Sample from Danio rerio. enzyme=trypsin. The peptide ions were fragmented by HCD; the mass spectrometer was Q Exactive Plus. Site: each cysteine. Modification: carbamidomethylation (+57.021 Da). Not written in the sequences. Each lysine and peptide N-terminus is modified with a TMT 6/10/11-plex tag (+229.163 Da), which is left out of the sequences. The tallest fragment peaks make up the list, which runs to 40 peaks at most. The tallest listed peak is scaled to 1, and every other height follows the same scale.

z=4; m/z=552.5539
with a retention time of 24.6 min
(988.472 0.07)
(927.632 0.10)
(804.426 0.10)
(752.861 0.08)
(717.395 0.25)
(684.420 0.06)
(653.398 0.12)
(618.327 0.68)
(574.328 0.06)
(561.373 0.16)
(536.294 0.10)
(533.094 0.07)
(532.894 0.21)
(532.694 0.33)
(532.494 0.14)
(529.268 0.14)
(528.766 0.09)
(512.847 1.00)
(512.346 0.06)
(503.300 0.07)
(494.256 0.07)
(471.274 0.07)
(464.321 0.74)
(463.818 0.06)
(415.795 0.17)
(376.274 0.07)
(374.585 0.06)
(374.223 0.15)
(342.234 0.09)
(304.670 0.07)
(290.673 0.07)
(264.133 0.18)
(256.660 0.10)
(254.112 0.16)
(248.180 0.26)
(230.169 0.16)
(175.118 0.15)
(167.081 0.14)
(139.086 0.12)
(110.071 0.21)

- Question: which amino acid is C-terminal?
  K, that is, lysine.

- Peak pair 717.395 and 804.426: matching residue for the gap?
  Spacing 87.031 -> serine (S), residue mass 87.032.

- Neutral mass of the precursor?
  2206.186 Da; that is (m/z − 1.00728) times 4.

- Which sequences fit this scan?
  #1 TTADVSDS(+79.97)PPPPKK (99%)

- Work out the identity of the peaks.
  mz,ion
376.27,y1
415.80,y3^2
927.63,y4
464.32,y4^2
512.85,y5^2
342.23,y5^3
561.37,y6^2
374.59,y6^3
503.30,b3
618.33,b4
717.40,b5
804.43,b6
653.40,y8-H3PO4^2
988.47,b8-H3PO4
230.17,tag ion